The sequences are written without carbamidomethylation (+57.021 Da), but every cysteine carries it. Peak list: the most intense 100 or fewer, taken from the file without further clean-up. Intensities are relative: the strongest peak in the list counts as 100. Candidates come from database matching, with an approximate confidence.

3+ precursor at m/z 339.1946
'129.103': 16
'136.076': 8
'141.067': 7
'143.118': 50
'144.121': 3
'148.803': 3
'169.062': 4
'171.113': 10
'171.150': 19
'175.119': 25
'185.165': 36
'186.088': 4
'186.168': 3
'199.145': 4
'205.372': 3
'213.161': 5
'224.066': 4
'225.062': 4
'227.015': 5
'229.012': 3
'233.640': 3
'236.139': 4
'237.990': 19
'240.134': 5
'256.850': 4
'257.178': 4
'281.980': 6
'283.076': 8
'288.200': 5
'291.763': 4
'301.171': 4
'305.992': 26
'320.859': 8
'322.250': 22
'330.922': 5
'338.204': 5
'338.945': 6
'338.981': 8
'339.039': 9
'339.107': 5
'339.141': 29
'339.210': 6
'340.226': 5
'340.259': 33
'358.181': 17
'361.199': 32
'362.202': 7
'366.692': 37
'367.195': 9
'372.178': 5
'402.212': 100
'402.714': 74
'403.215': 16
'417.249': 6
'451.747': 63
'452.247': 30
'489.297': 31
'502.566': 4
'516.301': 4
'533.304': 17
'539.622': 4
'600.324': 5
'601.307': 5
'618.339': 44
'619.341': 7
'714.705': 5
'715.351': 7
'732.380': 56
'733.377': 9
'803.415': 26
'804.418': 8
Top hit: IVANEKWR
Certainty: 0.99
Elemental formula: C46H74N14O12
Calculated monoisotopic mass: 1014.5611 Da
Cleavages seen: 7 of 7
Species: Homo sapiens
Precursor neutral mass: 1014.562 Da
Order not fixed by the main ion series: none
Ions assigned: internal-VA-CO = 143.118 | internal-VA-CO iso1 = 144.121 | internal-VA = 171.113 | y_1 = 175.119 | a_2 = 185.165 | internal-AN = 186.088 | a_2 iso1 = 186.168 | b_2 = 213.161 | y_5-NH3 2+ = 358.181 | y_2 = 361.199 | y_2 iso1 = 362.202 | y_5 2+ = 366.692 | y_5 2+ iso1 = 367.195 | y_6 2+ = 402.212 | y_6 2+ iso1 = 402.714 | y_6 2+ iso2 = 403.215 | y_7 2+ = 451.747 | y_7 2+ iso1 = 452.247 | y_3 = 489.297 | y_4-H2O = 600.324 | y_4-NH3 = 601.307 | y_4 = 618.339 | y_4 iso1 = 619.341 | y_5-NH3 = 715.351 | y_5 = 732.380 | y_5 iso1 = 733.377 | y_6 = 803.415 | y_6 iso1 = 804.418

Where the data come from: The sample is from Homo sapiens. Peptide fragmentation: HCD.